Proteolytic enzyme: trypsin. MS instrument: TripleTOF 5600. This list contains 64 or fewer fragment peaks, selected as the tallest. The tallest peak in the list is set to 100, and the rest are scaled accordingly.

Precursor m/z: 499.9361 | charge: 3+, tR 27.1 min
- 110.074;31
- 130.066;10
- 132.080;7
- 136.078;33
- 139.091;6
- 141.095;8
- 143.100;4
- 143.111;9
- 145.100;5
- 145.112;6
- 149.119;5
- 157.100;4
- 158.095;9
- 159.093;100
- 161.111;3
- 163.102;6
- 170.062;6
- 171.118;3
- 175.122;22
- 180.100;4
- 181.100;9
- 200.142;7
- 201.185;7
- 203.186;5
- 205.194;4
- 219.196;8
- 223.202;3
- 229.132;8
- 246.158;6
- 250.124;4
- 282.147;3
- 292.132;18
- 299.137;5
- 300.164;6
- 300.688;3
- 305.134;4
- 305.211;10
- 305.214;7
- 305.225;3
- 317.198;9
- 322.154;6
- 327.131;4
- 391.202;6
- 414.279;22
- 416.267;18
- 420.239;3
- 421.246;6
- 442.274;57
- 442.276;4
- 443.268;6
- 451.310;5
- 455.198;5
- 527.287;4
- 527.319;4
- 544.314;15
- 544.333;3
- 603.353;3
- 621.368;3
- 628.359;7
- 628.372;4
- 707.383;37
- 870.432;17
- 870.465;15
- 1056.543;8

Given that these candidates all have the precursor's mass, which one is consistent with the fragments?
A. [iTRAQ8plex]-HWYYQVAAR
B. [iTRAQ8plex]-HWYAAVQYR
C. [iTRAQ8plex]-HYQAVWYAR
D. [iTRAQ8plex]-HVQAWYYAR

Option A, [iTRAQ8plex]-HWYYQVAAR. For the b and y ions, the match counts are 10 for A, 6 for B, 4 for C and 4 for D.

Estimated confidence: 0.99
Labelled peaks: 159.093 -> imm(W) | 442.274 -> b1 | 707.383 -> y6 | 136.078 -> imm(Y) | 110.074 -> imm(H) | 414.279 -> a1 | 175.122 -> y1 | 292.132 -> int(YQ) | 416.267 -> y4 | 870.432 -> y7 | 544.314 -> y5 | 317.198 -> y3 | 158.095 -> y1-NH3 | 229.132 -> y2-NH3 | 1056.543 -> y8 | 305.214 -> cleaved tag | 628.359 -> b2 | 246.158 -> y2 | 391.202 -> int(YQV) | 300.164 -> y3-NH3 | 455.198 -> int(YYQ) | 527.287 -> y5-NH3